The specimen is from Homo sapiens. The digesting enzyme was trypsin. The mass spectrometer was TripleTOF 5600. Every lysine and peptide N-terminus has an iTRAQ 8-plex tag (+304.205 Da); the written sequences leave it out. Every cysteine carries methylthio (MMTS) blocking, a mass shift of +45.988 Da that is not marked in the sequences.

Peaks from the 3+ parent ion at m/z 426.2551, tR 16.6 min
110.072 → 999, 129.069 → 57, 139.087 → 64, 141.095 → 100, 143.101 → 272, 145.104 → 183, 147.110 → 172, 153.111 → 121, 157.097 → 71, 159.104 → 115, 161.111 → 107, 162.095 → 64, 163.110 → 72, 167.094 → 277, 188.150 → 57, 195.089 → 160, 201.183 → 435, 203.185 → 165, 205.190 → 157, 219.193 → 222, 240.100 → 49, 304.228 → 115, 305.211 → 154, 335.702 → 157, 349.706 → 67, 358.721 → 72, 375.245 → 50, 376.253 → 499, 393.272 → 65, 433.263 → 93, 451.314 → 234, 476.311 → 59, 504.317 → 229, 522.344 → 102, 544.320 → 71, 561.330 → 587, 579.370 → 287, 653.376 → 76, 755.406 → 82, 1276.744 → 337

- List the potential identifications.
  AQGHGAK
Confidence: near certain, 98%

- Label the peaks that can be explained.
  451.314 y1 +K, 579.370 y3 +GA, 358.721 y4++ +H, 376.253 b1 +A, 504.317 b2 +Q, 561.330 b3 +G, 755.406 b5 +HG, 476.311 a2, 167.094 internal GH-CO, 195.089 internal GH, 110.072 immonium H, 305.211 whole tag

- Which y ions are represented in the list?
  y1, y3 and y4.

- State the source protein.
  Very-long-chain (3R)-3-hydroxyacyl-CoA dehydratase 3 (HACD3, Q9P035), residues 44 to 50.

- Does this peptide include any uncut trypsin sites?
  There are none.

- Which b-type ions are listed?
  b1, b2, b3 and b5.